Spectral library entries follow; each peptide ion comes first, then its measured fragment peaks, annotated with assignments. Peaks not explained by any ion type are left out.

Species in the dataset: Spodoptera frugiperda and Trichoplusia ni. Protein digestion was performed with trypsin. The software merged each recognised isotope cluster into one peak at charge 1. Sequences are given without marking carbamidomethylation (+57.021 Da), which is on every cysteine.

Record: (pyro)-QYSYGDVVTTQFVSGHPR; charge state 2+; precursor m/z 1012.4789
136.076, int 22 <immonium Y>
175.118, int 2 <y1>
223.107, int 5 <internal-YS-CO>
251.102, int 3 <internal-YS>
272.123, int 3 <internal-GDV>
272.172, int 20 <y2>
275.100, int 1 <b2>
336.120, int 19 <internal-YGD>
362.136, int 7 <b3>
409.231, int 1 <y3>
423.151, int 17 <internal-SYGD>
466.251, int 7 <y4>
497.204, int 11 <a4>
507.187, int 12 <b4-H2O>
525.201, int 16 <b4>
553.285, int 21 <y5>
564.205, int 1 <b5-H2O>
582.222, int 10 <b5>
652.354, int 14 <y6>
679.236, int 5 <b6-H2O>
697.248, int 33 <b6>
796.315, int 11 <b7>
799.420, int 25 <y7>
895.383, int 5 <b8>
910.455, int 4 <y8-NH3>
927.481, int 25 <y8>
1028.529, int 38 <y9>
1112.549, int 9 <y10-NH3>
1129.578, int 100 <y10>
1211.627, int 4 <y11-NH3>
1228.645, int 68 <y11>
1327.715, int 16 <y12>
1499.769, int 9 <y14>
ID confidence: high, 99%